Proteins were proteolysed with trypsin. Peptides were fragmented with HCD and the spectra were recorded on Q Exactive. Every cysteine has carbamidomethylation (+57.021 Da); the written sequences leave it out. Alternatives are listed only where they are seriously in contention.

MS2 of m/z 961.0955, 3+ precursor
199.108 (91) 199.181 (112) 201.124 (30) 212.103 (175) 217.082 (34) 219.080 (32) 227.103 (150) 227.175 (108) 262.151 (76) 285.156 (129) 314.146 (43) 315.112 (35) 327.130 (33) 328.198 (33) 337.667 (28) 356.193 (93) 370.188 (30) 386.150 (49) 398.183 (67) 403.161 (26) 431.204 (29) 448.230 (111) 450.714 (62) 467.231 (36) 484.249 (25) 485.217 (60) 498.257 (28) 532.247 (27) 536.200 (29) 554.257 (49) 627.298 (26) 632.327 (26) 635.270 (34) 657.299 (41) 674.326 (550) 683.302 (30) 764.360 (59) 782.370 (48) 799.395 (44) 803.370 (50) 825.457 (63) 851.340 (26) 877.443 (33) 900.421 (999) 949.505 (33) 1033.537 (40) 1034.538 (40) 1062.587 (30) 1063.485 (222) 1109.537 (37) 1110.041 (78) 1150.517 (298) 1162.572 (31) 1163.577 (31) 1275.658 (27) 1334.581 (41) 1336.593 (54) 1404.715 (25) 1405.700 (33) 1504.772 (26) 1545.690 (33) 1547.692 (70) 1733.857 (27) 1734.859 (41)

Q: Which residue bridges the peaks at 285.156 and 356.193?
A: Taking the difference yields 71.037, in agreement with alanine (A), residue mass 71.037.

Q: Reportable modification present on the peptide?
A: No modification to report.

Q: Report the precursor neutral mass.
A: 2880.265 Da, from (m/z − 1.00728) × 3.

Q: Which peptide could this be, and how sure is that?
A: GLNAQSEVGDFTDPNWSYPEPEWSR
Confidence: 99%

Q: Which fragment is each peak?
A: 900.421 -> y7, 674.326 -> y5, 1150.517 -> y9, 1063.485 -> y8, 212.103 -> int(PN), 227.103 -> int(PE), 285.156 -> b3, 448.230 -> y3, 356.193 -> b4, 199.108 -> int(PE-CO), 262.151 -> y2, 1547.692 -> y12, 398.183 -> int(PNW), 450.714 -> y7++, 485.217 -> int(PNWS), 1336.593 -> y10, 803.370 -> y6, 554.257 -> b6-NH3, 782.370 -> b8-NH3, 799.395 -> b8, 314.146 -> int(NAQ), 1334.581 -> b13, 657.299 -> y5-NH3, 217.082 -> int(SE), 328.198 -> a4, 327.130 -> int(DPN), 1545.690 -> b15, 683.302 -> b7-NH3, 431.204 -> y3-NH3, 337.667 -> y5++, 532.247 -> y8++, 403.161 -> int(EWS), 484.249 -> b5